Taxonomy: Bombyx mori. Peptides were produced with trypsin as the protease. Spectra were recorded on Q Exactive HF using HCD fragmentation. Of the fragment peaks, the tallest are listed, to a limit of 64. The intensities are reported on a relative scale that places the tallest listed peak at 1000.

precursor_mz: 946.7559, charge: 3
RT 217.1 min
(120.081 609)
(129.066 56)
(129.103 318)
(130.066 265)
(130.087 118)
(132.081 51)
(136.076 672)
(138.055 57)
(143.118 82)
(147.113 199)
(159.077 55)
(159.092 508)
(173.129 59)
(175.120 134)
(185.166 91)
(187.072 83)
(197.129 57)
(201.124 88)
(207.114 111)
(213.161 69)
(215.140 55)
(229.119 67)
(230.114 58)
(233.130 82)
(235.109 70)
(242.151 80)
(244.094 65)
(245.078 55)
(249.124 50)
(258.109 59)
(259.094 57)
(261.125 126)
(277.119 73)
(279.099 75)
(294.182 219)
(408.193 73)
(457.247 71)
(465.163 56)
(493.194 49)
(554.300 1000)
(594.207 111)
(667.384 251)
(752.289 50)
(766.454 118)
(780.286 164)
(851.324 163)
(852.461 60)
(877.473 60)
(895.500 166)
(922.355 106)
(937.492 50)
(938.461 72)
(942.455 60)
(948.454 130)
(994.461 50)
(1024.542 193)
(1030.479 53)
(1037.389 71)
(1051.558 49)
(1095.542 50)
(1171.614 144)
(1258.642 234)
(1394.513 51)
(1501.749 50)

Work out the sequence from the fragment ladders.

Precursor m/z 946.7559, charge 3+, neutral mass 2837.246 Da.

y ions read from the C-terminal end; the starting point is water plus a proton (19.018):
y1 147.113: +128.095 = K
y2 294.182: +147.069 = F
y3 457.247: +163.065 = Y
y4 554.300: +97.053 = P
y5 667.384: +113.084 = L/I
y6 766.454: +99.070 = V
y7 895.500: +129.046 = E
y8 1024.542: +129.042 = E
y9 1171.614: +147.072 = F
y10 1258.642: +87.028 = S
y12 1501.749: +243.107 = a mass that would fit D + K, or G + W
From the final y ion to the full peptide (MH+): 1336.50 = a gap, not read here

b ladder, starting at 1.007 for a proton, read from the N-terminus:
b(n) 187.072: +186.065 = a mass that would fit W, or A + D, or E + G
b(n) 465.163: +278.091 = a mass that would fit D + Y, or F + M, or M + M(+15.99)
b(n) 594.207: +129.044 = E
b(n) 780.286: +186.079 = W
b(n) 851.324: +71.038 = A
b(n) 922.355: +71.031 = A
b(n) 1037.389: +115.034 = D
b(n) 1394.513: +357.124 = a gap, not read here

Between the cleavages of b 1037.389 and y 1501.749, by the precursor mass: 300.12 = a mass that would fit H + Y, or N + W
Between the cleavages of b 1394.513 and y 1501.749, by the precursor mass: 57.00 = G
Between the cleavages of b 1394.513 and y 1258.642, by the precursor mass: 186.11 = W

These singly charged ions give only part of the sequence: [186.065 Da][278.091 Da]EWAAD[300.12 Da]GWSFEEVLPYFK. L stands for leucine or isoleucine, which have the same mass.

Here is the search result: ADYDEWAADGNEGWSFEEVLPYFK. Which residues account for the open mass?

186.065 Da is AD, whose residues add up to 186.064.
278.091 Da is YD, whose residues add up to 278.090.
300.12 Da is GNE, whose residues add up to 300.107.
The whole peptide comes to 2837.213 Da, against 2837.246 measured.

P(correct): 99%
Identified fragments:
554.300  y4
136.076  imm. Y
120.081  imm. F
159.092  imm. W
129.103  y1-H2O
667.384  y5
1258.642  y10
294.182  y2
147.113  y1
1024.542  y8
895.500  y7
780.286  b6
851.324  b7
1171.614  y9
261.125  PY internal
766.454  y6
130.087  y1-NH3
594.207  b5
207.114  SF-CO internal
922.355  b8
185.166  VL-CO internal
201.124  EV-CO internal
187.072  b2
233.130  PY-CO internal
279.099  DY internal
277.119  FE internal
408.193  PYF internal
1037.389  b9
457.247  y3
235.109  SF internal
213.161  VL internal
229.119  EV internal
244.094  NE internal
258.109  AAD internal
259.094  EE internal
465.163  b4
159.077  a2
245.078  DE internal
1394.513  b13
994.461  y17++
249.124  FE-CO internal
752.289  a6
1501.749  y12
493.194  SFEE internal